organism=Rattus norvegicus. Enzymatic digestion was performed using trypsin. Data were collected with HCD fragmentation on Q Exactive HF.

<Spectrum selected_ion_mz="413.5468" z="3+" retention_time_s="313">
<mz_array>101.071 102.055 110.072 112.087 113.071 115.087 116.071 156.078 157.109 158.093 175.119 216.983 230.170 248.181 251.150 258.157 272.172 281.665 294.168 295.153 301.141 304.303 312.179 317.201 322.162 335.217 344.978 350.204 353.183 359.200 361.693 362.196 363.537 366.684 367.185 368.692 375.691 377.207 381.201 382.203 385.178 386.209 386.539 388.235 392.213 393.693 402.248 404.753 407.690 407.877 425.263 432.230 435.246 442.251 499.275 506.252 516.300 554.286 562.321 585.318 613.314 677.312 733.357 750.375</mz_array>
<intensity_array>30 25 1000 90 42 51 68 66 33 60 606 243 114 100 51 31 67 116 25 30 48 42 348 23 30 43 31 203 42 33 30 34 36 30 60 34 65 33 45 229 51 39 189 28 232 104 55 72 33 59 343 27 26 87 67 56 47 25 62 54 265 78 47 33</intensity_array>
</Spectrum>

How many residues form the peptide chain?
Length: 8 residues.

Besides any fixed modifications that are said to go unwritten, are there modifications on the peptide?
Yes, specifically a TMT 6/10/11-plex tag on the N-terminus and oxidation on M1.

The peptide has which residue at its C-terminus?
Arginine, i.e. R.

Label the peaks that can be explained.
{"102.055": "immonium E", "110.072": "immonium H", "112.087": "immonium R-NH3", "157.109": "y1-H2O", "158.093": "y1-NH3", "175.119": "y1", "230.170": "tag ion", "251.150": "int(HL)", "281.665": "y4++", "294.168": "y2-H2O", "295.153": "y2-NH3", "312.179": "y2", "377.207": "b1", "392.213": "prec-CH4SO+++", "407.690": "b5++", "407.877": "prec-NH3+++", "425.263": "y3", "442.251": "b2-CH4SO", "499.275": "b3-CH4SO", "506.252": "b2", "562.321": "y4", "613.314": "b4-CH4SO", "677.312": "b4", "750.375": "b5-CH4SO"}

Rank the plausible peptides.
[TMT6plex]-M[Oxidation]EGNHLHR, probability 0.98